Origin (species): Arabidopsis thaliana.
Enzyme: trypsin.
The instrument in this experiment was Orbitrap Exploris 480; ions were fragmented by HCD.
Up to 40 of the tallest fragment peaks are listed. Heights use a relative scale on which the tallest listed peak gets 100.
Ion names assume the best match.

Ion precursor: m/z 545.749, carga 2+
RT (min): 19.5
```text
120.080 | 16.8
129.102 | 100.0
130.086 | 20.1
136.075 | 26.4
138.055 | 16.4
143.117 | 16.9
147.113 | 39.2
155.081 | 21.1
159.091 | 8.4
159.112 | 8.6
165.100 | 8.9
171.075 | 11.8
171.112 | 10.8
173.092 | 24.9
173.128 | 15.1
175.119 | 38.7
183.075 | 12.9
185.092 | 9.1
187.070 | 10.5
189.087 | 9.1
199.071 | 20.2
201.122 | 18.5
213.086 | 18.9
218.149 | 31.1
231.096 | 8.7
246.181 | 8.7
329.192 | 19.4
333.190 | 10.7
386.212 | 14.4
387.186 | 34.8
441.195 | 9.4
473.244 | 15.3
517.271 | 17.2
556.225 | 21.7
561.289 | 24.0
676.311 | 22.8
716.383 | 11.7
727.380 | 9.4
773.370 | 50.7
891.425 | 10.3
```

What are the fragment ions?
y1 147.113, y2 218.149, y5 561.289, y6 676.311, y7 773.370, y7 2+ 387.186, y1-H2O 129.102, y1-NH3 130.086, y2-NH3 201.122, b2-H2O 199.071, a2 189.087, int. PDLD 441.195, int. PDLDD 556.225

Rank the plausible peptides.
ESTPDLDDAK [secure, 99%]

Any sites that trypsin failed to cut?
None present.

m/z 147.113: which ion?
The ion observed at m/z 147.113 is y1. It represents the last residue (K), charge 1+.